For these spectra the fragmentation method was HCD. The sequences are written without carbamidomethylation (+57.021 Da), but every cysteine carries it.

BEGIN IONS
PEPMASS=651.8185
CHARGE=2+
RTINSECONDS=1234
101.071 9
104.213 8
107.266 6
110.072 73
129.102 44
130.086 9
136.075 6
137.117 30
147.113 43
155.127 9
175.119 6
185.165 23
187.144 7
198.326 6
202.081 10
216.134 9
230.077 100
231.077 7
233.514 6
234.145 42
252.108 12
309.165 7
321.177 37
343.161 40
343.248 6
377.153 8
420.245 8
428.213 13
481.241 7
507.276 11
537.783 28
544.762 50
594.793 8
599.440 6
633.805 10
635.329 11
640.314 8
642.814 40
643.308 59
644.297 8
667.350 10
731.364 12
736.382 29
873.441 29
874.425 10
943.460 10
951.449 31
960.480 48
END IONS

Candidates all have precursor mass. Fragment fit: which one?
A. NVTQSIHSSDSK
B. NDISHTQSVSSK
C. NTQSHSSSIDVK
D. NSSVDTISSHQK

Result: B, NDISHTQSVSSK.

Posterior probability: 0.99
What each peak is: 230.077 b2 | 110.072 immonium H | 643.308 prec-NH3 2+ | 960.480 y9 | 129.102 y1-H2O | 147.113 y1 | 234.145 y2 | 343.161 b3 | 642.814 prec-H2O 2+ | 321.177 y3 | 873.441 y8 | 736.382 y7 | 507.276 y5 | 635.329 y6 | 202.081 a2 | 216.134 y2-H2O | 130.086 y1-NH3 | 101.071 immonium Q | 420.245 y4 | 594.793 y11 2+ | 309.165 y6-H2O 2+